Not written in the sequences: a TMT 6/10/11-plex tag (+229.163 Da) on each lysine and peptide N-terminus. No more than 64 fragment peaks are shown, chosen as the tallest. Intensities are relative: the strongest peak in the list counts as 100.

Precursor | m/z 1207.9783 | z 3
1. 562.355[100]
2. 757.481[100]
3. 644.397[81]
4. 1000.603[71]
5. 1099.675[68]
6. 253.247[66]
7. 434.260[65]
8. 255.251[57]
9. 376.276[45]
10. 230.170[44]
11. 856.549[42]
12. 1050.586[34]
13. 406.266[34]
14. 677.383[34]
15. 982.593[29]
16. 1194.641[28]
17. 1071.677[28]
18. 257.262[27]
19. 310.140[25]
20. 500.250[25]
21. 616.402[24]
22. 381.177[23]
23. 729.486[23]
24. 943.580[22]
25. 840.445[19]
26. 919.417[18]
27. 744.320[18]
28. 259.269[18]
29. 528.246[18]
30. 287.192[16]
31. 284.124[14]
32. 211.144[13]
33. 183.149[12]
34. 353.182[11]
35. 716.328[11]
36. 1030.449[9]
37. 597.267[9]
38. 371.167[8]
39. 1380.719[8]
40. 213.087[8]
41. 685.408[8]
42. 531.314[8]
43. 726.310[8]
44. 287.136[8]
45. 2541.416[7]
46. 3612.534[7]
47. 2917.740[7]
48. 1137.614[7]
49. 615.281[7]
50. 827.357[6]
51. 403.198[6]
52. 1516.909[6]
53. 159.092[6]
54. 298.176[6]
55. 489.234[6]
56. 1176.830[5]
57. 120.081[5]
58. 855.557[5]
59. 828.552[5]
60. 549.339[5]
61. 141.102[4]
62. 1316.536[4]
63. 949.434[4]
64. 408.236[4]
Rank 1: GFPLLVSGVPPDAFSETGQLWGSPLYDWK
Conf.: 0.99
PTMs: only the fixed ones | Formula: C167[13C]8H255N35[15N]2O46 | Precursor error: +4.7 ppm | Source protein: 4-alpha-glucanotransferase (KIW84_052095, A0A9D5ABI3) | Protein's organism: Pisum sativum | Order not fixed by the main ion series: P10-L20, P24-L25
Fragment assignments:
120.081 → imm. F
159.092 → imm. W
183.149 → int. PL-CO
211.144 → int. PL
213.087 → int. PD
230.170 → intact tag
284.124 → int. PDA
287.136 → int. TGQ
287.192 → b1+
298.176 → int. SPL
310.140 → int. PPD
376.276 → y1+
381.177 → int. PPDA
406.266 → a2+
434.260 → b2+
489.234 → int. PLYD
528.246 → int. PPDAF
531.314 → b3+
562.355 → y2+
615.281 → int. PPDAFS
616.402 → a4+
644.397 → b4+
677.383 → y3+
729.486 → a5+
757.481 → b5+
828.552 → a6+
840.445 → y4+
856.549 → b6+
943.580 → b7+
982.593 → b8-H2O+
1000.603 → b8+
1050.586 → y6+
1071.677 → a9+
1099.675 → b9+
1137.614 → y7+
1194.641 → y8+
1380.719 → y9+

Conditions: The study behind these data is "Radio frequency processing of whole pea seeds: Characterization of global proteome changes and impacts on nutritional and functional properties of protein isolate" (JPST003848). Taxonomy: Lathyrus oleraceus subsp. oleraceus. Sample conditions: material: seed protein isolate. Protease for the digest: trypsin. The peptides were measured on Q Exactive.